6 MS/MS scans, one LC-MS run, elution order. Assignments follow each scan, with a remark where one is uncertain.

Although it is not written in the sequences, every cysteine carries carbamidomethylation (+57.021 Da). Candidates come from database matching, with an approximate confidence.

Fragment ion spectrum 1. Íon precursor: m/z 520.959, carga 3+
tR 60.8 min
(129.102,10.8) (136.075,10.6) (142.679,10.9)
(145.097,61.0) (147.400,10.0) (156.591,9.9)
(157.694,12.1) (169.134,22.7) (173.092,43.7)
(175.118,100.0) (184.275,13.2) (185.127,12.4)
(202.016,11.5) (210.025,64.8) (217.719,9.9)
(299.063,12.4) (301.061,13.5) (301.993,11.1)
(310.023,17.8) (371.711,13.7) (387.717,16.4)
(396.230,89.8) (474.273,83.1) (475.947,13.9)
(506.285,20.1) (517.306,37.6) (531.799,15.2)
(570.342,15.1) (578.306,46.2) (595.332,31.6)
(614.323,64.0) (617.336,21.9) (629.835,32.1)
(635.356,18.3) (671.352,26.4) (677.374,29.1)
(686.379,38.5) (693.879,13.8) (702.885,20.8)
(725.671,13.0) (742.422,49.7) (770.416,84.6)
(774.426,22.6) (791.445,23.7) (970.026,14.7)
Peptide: TALGRN[Deamidated]GVPVTYRR [85%]
Intensity explained: 67%
Ion assignments:
136.075  immonium Y
145.097  a2
173.092  b2
175.118  y1
185.127  internal-AL
387.717  y6-NH3++
396.230  y6++
474.273  y8++
578.306  y4-NH3
595.332  y4
614.323  b6
629.835  y11-NH3++
671.352  b7
677.374  y5-NH3
686.379  y12-NH3++
693.879  b13++
742.422  a8
770.416  b8
774.426  y6-NH3
791.445  y6

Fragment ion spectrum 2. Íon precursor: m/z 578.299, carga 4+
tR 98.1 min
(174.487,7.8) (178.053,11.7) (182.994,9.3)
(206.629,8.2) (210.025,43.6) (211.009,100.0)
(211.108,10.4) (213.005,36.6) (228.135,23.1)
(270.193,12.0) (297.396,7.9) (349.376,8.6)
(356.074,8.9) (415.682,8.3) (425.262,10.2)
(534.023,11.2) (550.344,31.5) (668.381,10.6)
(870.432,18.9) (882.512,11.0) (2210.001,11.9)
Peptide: VQVSGVSDETTWHTLKDHLR picked at isotope +2 [60%]
Ion assignments:
211.108  b2-NH3
228.135  b2
270.193  y2-H2O
425.262  y3
668.381  y5
882.512  y7

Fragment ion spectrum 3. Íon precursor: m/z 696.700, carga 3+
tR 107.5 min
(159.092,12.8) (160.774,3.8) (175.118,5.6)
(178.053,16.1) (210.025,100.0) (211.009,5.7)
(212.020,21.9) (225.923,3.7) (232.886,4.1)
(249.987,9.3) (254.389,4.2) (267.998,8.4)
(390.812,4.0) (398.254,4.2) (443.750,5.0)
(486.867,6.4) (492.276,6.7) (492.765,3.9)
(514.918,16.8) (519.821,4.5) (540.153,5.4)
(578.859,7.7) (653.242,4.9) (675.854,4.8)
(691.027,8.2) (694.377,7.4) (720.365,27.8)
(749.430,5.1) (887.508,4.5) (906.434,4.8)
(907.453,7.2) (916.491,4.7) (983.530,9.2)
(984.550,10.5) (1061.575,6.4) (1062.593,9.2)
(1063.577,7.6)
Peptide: RVVSYDWPTPHFDALKR picked at isotope +1 [90%]
Intensity explained: 23%
Ion assignments:
159.092  immonium W
175.118  y1
443.750  y7++
492.276  y8++
675.854  y11-NH3++
720.365  b6
749.430  y6
906.434  b7
907.453  y15-H2O++
983.530  y8

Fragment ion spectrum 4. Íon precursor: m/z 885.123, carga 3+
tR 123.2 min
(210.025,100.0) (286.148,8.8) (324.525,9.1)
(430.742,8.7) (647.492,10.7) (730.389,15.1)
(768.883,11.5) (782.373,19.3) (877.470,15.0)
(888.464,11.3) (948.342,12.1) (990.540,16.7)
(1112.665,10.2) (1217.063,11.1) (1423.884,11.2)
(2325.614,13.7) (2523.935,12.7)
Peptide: ATENPRLVSAEEEHVLFPVVMER picked at isotope +1 [60%]
Ion assignments:
286.148  y2-H2O
730.389  y6
782.373  b14++
877.470  y7
888.464  b16++
990.540  y8

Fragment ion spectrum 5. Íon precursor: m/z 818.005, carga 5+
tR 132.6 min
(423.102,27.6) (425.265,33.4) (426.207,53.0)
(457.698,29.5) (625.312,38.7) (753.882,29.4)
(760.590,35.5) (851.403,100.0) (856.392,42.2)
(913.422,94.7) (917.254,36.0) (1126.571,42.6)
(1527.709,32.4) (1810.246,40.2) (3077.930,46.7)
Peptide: TTQHKWSHWDQYLNPQITQSVKDLTPTPEYVGMR picked at isotope +1 [55%]
Ion assignments:
426.207  y7++
625.312  y5
753.882  y13++
851.403  y7
856.392  b13++
913.422  b14++

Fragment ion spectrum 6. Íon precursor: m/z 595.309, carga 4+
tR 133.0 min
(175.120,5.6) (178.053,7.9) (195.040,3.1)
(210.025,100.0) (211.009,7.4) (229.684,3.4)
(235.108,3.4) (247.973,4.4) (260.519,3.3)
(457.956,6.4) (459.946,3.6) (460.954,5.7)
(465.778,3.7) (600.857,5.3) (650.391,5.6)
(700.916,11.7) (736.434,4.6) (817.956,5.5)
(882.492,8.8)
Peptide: NN[Deamidated]WAQEYATVIDREIVTAKR [45%]; else N[Deamidated]NWAQEYATVIDREIVTAKR [40%]; else NNWAQ[Deamidated]EYATVIDREIVTAKR [5%]
Ion assignments, assuming the first:
175.120  y1
600.857  y10++
650.391  y11++
700.916  y12++
736.434  y13++
882.492  y15++

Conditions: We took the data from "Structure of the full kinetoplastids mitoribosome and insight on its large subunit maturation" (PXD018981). The study covers Leishmania tarentolae and Trypanosoma cruzi cruzi. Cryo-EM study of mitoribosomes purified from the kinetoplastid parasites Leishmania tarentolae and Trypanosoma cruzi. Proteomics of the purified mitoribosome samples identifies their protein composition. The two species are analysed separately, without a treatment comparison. Proteins precipitated in cold ammonium acetate/methanol, digested with trypsin, analysed by nanoLC-MS/MS on a Q Exactive Plus with EASY-nanoLC 1000, label-free. Digest: trypsin.